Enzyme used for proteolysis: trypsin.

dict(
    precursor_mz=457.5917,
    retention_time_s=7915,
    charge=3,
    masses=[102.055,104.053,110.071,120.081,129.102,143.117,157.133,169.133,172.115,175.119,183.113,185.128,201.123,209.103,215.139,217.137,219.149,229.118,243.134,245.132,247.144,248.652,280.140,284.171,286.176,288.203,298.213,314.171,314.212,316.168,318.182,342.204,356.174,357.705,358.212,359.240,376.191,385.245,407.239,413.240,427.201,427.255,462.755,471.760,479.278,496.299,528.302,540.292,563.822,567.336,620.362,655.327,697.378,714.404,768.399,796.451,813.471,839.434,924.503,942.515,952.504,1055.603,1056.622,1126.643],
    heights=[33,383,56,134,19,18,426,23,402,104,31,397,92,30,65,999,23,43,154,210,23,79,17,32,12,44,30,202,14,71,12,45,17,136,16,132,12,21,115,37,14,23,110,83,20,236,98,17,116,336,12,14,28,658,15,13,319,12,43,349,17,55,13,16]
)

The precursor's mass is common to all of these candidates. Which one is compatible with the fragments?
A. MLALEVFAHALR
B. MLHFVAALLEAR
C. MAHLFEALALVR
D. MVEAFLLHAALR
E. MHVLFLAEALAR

It is A, MLALEVFAHALR. Match counts for b and y ions: 20 for A, 5 for B, 2 for C, 6 for D and 3 for E.

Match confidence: almost certain
Annotated peaks: {"175.119": "y1", "288.203": "y2", "359.240": "y3", "496.299": "y4", "248.652": "y4++", "567.336": "y5", "284.171": "y5++", "714.404": "y6", "357.705": "y6++", "813.471": "y7", "407.239": "y7++", "942.515": "y8", "471.760": "y8++", "1055.603": "y9", "528.302": "y9++", "1126.643": "y10", "563.822": "y10++", "620.362": "y11++", "245.132": "b2", "316.168": "b3", "697.378": "y6-NH3", "796.451": "y7-NH3", "924.503": "y8-H2O", "462.755": "y8-H2O++", "217.137": "a2", "157.133": "int. LA-CO", "185.128": "int. LA", "201.123": "int. EV-CO", "209.103": "int. AH", "215.139": "int. LE-CO", "219.149": "int. VF-CO", "229.118": "int. EV", "243.134": "int. LE", "247.144": "int. VF", "280.140": "int. AHA", "298.213": "int. LAL", "314.171": "int. ALE", "318.182": "int. VFA", "342.204": "int. LEV", "356.174": "int. FAH", "413.240": "int. ALEV", "427.255": "int. LALE", "102.055": "Imm-E", "104.053": "Imm-M", "110.071": "Imm-H", "120.081": "Imm-F"}